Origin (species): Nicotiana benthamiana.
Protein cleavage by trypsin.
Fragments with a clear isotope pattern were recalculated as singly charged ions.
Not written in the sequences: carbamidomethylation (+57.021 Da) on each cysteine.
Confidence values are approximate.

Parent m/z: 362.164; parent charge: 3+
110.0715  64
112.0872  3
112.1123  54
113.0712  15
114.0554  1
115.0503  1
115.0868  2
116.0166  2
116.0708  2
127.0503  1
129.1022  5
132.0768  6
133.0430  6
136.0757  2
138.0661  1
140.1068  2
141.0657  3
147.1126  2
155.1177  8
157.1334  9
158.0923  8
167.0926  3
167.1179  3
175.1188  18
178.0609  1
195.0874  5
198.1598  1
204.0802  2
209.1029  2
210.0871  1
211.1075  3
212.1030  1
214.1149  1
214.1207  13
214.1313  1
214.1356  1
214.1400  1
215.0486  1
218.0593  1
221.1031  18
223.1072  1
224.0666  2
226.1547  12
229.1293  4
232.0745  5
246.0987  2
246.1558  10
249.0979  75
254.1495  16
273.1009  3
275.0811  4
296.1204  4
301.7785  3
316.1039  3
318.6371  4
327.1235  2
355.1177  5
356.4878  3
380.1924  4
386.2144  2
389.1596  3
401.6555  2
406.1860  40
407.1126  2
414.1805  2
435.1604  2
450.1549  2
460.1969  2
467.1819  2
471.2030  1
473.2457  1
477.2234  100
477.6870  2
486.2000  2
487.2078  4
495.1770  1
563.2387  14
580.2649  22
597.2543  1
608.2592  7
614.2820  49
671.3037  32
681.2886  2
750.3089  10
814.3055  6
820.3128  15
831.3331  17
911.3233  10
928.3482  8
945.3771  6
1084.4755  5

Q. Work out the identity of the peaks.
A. 175.1188 [y1 +R], 246.1558 [y2 +A], 406.1860 [y3 +C], 477.2234 [y4 +A], 614.2820 [y5 +H], 671.3037 [y6 +G], 831.3331 [y7 +C], 945.3771 [y8 +N], 140.1068 [b1 +[Delta:H(2)C(2)]-I], 254.1495 [b2 +N], 414.1805 [b3 +C], 471.2030 [b4 +G], 608.2592 [b5 +H], 158.0923 [y1-NH3], 229.1293 [y2-NH3], 389.1596 [y3-NH3], 460.1969 [y4-NH3], 597.2543 [y5-NH3], 814.3055 [y7-NH3], 928.3482 [y8-NH3], 296.1204 [b5-NH3²⁺], 112.1123 [a1], 226.1547 [a2], 580.2649 [a5], 356.4878 [prec-NH3³⁺], 1084.4755 [prec], 167.0926 [int GH-CO], 195.0874 [int GH], 204.0802 [int AC-CO], 209.1029 [int HA], 218.0593 [int CG], 232.0745 [int AC], 275.0811 [int NC], 355.1177 [int CGH], 110.0715 [imm(H)], 112.0872 [imm(R-NH3)], 133.0430 [imm(C(cam))]

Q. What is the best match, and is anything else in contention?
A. {"[Delta:H(2)C(2)]-INCGHACAR": "90%"}